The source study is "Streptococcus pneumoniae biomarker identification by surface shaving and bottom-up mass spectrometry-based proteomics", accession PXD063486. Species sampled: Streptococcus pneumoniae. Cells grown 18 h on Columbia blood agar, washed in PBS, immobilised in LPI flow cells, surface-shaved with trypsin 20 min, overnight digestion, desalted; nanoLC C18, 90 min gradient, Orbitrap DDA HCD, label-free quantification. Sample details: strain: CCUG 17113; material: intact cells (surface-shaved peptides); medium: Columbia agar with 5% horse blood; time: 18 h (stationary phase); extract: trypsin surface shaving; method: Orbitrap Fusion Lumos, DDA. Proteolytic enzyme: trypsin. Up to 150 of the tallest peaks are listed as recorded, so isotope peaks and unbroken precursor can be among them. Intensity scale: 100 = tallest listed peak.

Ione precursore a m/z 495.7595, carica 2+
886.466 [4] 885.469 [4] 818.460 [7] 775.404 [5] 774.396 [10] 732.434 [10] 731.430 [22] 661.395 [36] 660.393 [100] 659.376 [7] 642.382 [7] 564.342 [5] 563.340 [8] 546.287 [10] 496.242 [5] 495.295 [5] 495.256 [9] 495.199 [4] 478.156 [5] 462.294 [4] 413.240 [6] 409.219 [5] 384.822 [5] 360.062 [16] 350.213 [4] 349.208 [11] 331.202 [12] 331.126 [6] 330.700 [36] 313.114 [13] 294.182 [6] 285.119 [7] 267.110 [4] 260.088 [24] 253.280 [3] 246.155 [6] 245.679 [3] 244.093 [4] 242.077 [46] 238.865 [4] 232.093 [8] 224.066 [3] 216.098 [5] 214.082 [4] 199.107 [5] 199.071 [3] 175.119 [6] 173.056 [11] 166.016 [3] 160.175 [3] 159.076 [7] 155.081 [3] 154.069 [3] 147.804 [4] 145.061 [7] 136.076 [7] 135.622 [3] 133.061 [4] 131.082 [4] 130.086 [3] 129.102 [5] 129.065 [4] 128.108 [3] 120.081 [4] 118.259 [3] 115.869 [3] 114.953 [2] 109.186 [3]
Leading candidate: DGSAPTITTK
Reliability: 0.99
Modifications: none
Elemental formula: C41H71N11O17
Calculated monoisotopic mass: 989.5029 Da
Precursor mass error: +1.5 ppm
Share of listed intensity explained: 68%
Backbone bonds with an ion: 6 of 9
Precursor neutral mass: 989.504 Da
Assignments:
129.102,y1-H2O
130.086,y1-NH3
131.082,int SA-CO
145.061,a2
159.076,int SA
173.056,b2
199.107,int PT
216.098,int GSA
232.093,a3
242.077,b3-H2O
260.088,b3
313.114,b4-H2O
330.700,y6^2+
331.126,b4
331.202,y6^2+ 13C
349.208,y3
350.213,y3 13C
413.240,int PTIT
462.294,y4
563.340,y5
564.342,y5 13C
642.382,y6-H2O
660.393,y6
661.395,y6 13C
731.430,y7
732.434,y7 13C
818.460,y8